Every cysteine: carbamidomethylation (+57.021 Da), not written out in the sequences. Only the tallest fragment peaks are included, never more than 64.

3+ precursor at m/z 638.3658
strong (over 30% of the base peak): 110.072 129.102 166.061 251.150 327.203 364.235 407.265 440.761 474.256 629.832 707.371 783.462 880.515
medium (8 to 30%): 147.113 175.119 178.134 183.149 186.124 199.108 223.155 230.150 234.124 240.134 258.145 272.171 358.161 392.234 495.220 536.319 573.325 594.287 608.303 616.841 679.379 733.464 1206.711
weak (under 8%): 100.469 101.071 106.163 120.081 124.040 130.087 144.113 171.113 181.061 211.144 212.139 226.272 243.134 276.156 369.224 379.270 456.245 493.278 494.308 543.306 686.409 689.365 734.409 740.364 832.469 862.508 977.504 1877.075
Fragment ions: 147.11 = y1; 276.16 = y2; 474.26 = y4; 573.33 = y5; 686.41 = y6; 783.46 = y7; 392.23 = y7 2+; 880.52 = y8; 440.76 = y8 2+; 1206.71 = y11; 251.15 = b2; 364.24 = b3; 493.28 = b4; 608.30 = b5; 707.37 = b6; 129.10 = y1-H2O; 130.09 = y1-NH3; 258.15 = y2-H2O; 456.25 = y4-H2O; 862.51 = y8-H2O; 689.37 = b6-H2O; 223.16 = a2; 679.38 = a6; 171.11 = internal PT-CO; 183.15 = internal PI-CO; 199.11 = internal PT; 211.14 = internal PI; 212.14 = internal TK-H2O; 230.15 = internal TK; 243.13 = internal IE; 327.20 = internal PTK; 358.16 = internal IED; 407.27 = internal PPIV; 495.22 = internal HIED; 110.07 = immonium H
Proposed sequence: LHIEDVPTKPPIVPTEK (very high, 99%)
PTMs: none
Elemental formula: C88H145N21O26
Theoretical neutral mass: 1912.0670 Da
Mass error: +4.5 ppm
Intensity explained: 74%
Bond coverage: 12 of 16
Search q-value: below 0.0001
Protein: Oncostatin-M-specific receptor subunit beta (Osmr, O70458)
Order not shown by the fragments: L1-H2, P7-K9, P14-T15

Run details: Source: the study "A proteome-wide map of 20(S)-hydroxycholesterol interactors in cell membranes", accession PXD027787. Species: Mus musculus. Sample details: strain: NIH3T3; material: cell lysate; extract: biotinylated 20(S)-hydroxycholesterol probe pulldown. Digestion enzyme: trypsin. Fragment ions were generated by HCD.